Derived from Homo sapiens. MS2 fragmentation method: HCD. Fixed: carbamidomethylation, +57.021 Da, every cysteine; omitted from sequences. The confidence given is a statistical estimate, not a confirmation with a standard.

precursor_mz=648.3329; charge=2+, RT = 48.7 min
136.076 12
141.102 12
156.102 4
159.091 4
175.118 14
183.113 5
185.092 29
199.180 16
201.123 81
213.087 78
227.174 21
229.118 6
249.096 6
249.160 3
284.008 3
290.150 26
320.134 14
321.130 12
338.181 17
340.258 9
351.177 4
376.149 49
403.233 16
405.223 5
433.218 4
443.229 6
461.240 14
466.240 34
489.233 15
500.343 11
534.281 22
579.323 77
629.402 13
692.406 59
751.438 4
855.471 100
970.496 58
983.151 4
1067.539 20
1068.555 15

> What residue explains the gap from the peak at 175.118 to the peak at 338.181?
Taking the difference yields 163.063, in agreement with tyrosine (Y), residue mass 163.063.

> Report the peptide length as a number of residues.
10 residues long.

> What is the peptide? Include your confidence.
DIPDYLLQYR, probability 99%

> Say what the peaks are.
136.076: imm(Y)
175.118: y1
185.092: int(PD-CO)
199.180: int(LL-CO)
201.123: a2
213.087: int(PD)
227.174: int(LL)
229.118: b2
338.181: y2
376.149: int(PDY)
466.240: y3
489.233: int(IPDY)
534.281: y8++
579.323: y4
692.406: y5
855.471: y6
970.496: y7
1067.539: y8

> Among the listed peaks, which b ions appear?
b2.